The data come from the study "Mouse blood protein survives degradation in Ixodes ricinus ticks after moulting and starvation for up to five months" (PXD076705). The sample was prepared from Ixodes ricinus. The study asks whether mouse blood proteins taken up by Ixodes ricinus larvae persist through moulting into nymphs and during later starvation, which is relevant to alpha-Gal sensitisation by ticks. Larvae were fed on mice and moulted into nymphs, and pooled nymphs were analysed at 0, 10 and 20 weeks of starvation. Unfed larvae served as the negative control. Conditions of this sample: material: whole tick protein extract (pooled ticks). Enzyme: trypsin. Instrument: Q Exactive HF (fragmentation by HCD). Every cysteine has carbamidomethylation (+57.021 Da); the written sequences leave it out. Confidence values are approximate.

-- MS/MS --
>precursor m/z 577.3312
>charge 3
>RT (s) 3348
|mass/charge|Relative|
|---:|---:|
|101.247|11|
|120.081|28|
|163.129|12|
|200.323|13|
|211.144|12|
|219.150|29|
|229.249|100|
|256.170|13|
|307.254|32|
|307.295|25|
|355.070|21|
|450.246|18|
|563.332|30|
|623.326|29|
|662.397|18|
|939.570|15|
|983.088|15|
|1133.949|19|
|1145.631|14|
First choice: VFGAPLIQNQVIQFR - 90%
Mods: none; Chemical formula: C81H128N22O20; Calculated monoisotopic mass: 1728.9675 Da; Share of listed intensity explained: 30%; Residues the ladder does not order: V1-L6, I7-Q10, Q13-R15
Peak identities: y4+ (563.332); a2+ (219.150); Imm-F (120.081); y5+ (662.397); y3+ (450.246); y9+ (1145.631)